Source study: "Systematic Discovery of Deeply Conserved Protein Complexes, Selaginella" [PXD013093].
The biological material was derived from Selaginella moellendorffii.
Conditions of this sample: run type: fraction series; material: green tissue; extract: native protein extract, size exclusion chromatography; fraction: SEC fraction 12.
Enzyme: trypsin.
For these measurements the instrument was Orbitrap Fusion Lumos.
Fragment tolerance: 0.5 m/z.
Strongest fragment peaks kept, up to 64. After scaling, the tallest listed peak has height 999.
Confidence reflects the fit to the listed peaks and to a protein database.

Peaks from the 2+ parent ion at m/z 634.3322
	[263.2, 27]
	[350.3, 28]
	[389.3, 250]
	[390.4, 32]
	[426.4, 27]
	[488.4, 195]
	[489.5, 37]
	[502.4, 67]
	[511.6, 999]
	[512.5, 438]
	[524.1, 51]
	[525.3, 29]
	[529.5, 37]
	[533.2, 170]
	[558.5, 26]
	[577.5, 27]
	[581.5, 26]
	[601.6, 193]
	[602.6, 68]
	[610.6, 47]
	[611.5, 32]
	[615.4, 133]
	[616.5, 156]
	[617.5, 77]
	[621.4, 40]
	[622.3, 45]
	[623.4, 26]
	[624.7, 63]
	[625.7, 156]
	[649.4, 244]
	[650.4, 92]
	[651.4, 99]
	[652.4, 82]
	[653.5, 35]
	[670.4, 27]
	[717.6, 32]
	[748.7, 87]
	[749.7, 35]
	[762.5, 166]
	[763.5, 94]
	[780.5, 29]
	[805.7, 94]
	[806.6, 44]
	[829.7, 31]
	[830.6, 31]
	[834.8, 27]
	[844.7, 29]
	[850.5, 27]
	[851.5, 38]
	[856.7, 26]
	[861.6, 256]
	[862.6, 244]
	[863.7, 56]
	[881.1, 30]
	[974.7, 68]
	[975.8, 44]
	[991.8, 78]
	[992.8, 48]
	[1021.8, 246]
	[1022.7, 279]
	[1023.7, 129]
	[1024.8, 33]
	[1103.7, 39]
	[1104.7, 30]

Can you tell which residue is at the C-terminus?
Residue: lysine (K).

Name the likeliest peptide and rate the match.
#1 EFENFLVLEK (99%)

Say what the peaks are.
b7-H2O = 861.6, y3 = 389.3, b5-H2O = 649.4, y7 = 862.6, y4 = 488.4, y5 = 601.6, b6-H2O = 762.5, prec-H2O++ = 625.7, b6-H2O iso1 = 763.5, y6 = 748.7, y8 = 991.8, y5 iso1 = 602.6, b4-H2O = 502.4, y7 iso1 = 863.7, y8 iso1 = 992.8, b9-H2O = 1103.7, a7 = 851.5, y4 iso1 = 489.5, y6 iso1 = 749.7, y3 iso1 = 390.4, y7-H2O = 844.7, b6 = 780.5

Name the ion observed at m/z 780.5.
That's b6 at m/z 780.5, in other words the first 6 residues (EFENFL), charge 1+.